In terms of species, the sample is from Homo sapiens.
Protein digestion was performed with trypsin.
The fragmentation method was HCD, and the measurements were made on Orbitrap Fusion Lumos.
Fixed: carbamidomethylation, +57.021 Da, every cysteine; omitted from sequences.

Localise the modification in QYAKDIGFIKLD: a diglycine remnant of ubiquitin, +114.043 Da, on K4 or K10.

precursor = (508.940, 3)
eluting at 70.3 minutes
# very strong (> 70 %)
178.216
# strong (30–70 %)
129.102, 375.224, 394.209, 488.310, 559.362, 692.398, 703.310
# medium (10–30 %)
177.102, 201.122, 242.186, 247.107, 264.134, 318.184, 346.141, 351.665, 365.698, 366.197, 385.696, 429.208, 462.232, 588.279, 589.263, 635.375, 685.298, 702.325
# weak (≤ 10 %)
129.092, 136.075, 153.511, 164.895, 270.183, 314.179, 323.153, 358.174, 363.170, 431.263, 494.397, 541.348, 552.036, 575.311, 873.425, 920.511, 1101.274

y3 at 375.224, y4 at 488.310 and y6 at 692.398 can be matched with the modification on K4, but not with it on K10. The modification is on K4: QYAK(gg)DIGFIKLD.

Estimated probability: 99%
Fragment ions: 136.075: imm Y | 264.134: a2 | 318.184: int(IGF) | 346.141: b3-17 | 351.665: b5-18(2+) | 363.170: b3 | 375.224: y3 | 429.208: int(AK(gg)D) | 431.263: int(IGFI) | 488.310: y4 | 588.279: b4-17 | 635.375: y5 | 692.398: y6 | 702.325: b5-18 | 703.310: b5-17 | 873.425: b7-17 | 920.511: y8